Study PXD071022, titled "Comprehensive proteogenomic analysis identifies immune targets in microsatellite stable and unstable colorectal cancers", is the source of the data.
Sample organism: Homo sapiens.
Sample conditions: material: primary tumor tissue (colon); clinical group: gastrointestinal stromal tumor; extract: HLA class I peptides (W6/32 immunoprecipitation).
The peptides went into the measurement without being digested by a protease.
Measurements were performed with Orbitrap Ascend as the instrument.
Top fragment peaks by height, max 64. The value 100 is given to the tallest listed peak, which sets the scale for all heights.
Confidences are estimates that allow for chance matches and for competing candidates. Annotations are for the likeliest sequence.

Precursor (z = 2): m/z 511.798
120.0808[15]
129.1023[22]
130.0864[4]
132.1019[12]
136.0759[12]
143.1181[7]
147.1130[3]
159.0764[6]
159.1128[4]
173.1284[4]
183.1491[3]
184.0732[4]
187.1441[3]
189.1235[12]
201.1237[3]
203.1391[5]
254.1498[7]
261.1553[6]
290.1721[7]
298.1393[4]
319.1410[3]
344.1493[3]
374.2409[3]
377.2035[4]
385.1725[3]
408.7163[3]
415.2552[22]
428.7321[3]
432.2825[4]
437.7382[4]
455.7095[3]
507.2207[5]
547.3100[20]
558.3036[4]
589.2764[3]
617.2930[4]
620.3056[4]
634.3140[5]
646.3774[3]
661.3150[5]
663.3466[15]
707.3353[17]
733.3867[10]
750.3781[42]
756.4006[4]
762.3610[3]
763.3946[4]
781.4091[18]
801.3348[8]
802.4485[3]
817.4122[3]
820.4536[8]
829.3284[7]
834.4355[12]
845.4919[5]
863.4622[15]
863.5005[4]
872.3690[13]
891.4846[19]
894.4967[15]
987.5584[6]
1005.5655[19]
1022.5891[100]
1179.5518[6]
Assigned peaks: 132.10 [y1+ +L]; 203.14 [y2+ +A]; 290.17 [y3+ +S]; 781.41 [y7+]; 894.50 [y8+ +L]; 820.45 [b7+]; 891.48 [b8+ +A]; 663.35 [y6-NH3+]; 763.39 [y7-H2O+]; 802.45 [b7-H2O+]; 437.74 [b8-NH3++]; 863.50 [a8+]; 1022.59 [p+]; 120.08 [Imm-F]
Peptide candidates: {"KLTKDFSAL": "60%", "KLEKFSSAL": "35%"}